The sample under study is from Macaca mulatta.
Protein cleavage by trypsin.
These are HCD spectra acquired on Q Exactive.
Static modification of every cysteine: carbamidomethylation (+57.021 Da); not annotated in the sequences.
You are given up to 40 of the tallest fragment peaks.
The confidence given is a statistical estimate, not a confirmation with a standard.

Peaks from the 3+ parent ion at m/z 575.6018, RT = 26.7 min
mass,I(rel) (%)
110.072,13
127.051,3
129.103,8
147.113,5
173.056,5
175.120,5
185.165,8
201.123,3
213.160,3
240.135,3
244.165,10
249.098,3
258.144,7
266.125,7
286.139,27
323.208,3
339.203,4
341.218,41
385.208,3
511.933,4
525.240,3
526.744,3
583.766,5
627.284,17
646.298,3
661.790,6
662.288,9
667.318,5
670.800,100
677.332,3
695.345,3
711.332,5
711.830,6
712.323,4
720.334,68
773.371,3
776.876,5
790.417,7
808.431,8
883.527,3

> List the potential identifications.
1. GDIVSSNNRDNTYNR (confident)

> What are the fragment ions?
{"b2": 173.06, "y1": 175.12, "int(IV-CO)": 185.17, "int(IV)": 213.16, "a3": 258.14, "b3": 286.14, "b4": 385.21, "y8^2": 526.74, "y9^2": 583.77, "y10^2": 627.28, "y11-H2O^2": 661.79, "y11-NH3^2": 662.29, "y5": 667.32, "y11^2": 670.80, "y12-H2O^2": 711.33, "y12-H2O^2 13C": 711.83, "y12^2": 720.33, "y13^2": 776.88}

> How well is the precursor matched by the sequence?
The calculated m/z is 575.6031, so the error is -2.2 ppm.

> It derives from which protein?
Fibrinogen alpha chain (EGK_16176, G7MS63), residues 73 to 87; it is shared, with other genes numbering 1.